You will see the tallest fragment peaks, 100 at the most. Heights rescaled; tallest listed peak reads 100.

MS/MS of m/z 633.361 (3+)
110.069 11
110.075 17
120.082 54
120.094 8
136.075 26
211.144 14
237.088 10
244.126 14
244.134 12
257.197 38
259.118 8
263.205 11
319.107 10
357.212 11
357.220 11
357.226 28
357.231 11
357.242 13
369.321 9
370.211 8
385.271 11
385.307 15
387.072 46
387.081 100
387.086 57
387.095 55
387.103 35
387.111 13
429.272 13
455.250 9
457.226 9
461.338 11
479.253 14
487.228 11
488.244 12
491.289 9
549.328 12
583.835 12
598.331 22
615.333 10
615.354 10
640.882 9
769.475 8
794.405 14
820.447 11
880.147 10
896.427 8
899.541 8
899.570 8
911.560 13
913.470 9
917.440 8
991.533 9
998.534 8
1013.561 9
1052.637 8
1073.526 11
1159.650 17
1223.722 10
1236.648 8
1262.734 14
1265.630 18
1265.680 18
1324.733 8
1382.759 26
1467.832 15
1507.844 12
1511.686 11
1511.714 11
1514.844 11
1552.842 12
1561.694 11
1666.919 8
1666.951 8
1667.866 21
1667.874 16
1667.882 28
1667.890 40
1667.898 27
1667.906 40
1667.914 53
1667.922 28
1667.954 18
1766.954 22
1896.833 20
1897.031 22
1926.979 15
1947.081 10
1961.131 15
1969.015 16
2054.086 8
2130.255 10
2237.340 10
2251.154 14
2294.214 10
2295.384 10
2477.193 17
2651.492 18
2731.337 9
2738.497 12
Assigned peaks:
b3 +RVT	357.226
b6 +PGS	598.331
b10++	491.289
b11 +A	1052.637
b12++ +N	583.835
b14 +LC	1382.759
b16 +IG	1552.842
b17 +D	1667.890
b18 +V	1766.954
b2-NH3++	120.082
b13-NH3	1262.734
Hits:
1. RVTPGSKAALANLCIGDVI: 99%
Mods: none | Chemical formula: C82H144N24O25S | Monoisotopic mass: 1897.0455 Da | Matched intensity: 15% | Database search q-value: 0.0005 | Taxon: Homo sapiens | Residues the ladder does not order: R1-T3, P4-S6, K7-L10, L13-C14, I15-G16

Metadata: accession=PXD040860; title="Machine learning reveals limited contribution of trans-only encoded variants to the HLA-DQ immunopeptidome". Species sampled: Homo sapiens. HLA-DQ-bound peptides were purified with an HLA-DQ-specific antibody from 16 HLA-homozygous B lymphoblastoid cell lines covering 14 frequent HLA-DQ molecules. The data were used to train and evaluate a peptide presentation predictor and to test whether trans-only HLA-DQ alpha/beta variants contribute to the HLA-DQ immunopeptidome. Each cell line's eluate was fractionated by reversed-phase HPLC, and each fraction was run separately. Experimental condition: run type: fraction series; strain: IHW09090; material: HLA-homozygous B lymphoblastoid cells; medium: RPMI with 15% fetal bovine serum and sodium pyruvate; extract: HLA-DQ-bound peptides (SPVL3 antibody affinity eluate); fraction: RP-HPLC fraction 25. A protease was not used on the sample before the peptides were measured. For these measurements the instrument was TripleTOF 5600.